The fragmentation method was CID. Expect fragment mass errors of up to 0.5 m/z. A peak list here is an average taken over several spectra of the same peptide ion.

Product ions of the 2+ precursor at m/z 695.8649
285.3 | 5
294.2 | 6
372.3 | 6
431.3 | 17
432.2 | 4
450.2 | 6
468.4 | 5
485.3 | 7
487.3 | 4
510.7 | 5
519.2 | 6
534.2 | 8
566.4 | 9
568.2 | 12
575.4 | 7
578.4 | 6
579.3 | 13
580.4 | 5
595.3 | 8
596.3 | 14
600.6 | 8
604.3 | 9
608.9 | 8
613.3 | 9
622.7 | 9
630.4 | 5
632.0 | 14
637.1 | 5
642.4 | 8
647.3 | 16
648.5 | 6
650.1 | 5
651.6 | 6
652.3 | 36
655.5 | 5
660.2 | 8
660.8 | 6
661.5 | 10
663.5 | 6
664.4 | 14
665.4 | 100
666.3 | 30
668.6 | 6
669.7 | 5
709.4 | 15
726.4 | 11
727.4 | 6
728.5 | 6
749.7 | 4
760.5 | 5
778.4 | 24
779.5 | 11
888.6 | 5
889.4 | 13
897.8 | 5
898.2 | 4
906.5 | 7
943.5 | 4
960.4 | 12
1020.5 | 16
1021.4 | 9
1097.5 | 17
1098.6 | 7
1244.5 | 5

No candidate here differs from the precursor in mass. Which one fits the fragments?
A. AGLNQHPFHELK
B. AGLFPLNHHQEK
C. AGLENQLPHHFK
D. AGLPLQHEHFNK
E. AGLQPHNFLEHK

Candidate C: AGLENQLPHHFK. The b and y ions that match come to 6 for A, 5 for B, 18 for C, 6 for D and 7 for E.

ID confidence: 99%
Fragment ions:
* 294.2 = y2
* 431.3 = y3
* 568.2 = y4
* 665.4 = y5
* 778.4 = y6
* 906.5 = y7
* 1020.5 = y8
* 510.7 = y8(2+)
* 575.4 = y9(2+)
* 632.0 = y10(2+)
* 660.2 = y11(2+)
* 485.3 = b5
* 613.3 = b6
* 726.4 = b7
* 960.4 = b9
* 1097.5 = b10
* 647.3 = y5-H2O
* 889.4 = y7-NH3
* 566.4 = y9-H2O(2+)
* 595.3 = b6-H2O
* 596.3 = b6-NH3
* 709.4 = b7-NH3
* 943.5 = b9-NH3
* 622.7 = b11(2+) or y10-H2O(2+)
* 432.2 = y3 13C
* 666.3 = y5 13C
* 727.4 = b7 13C
* 779.5 = y6 13C
* 1021.4 = y8 13C
* 1098.6 = b10 13C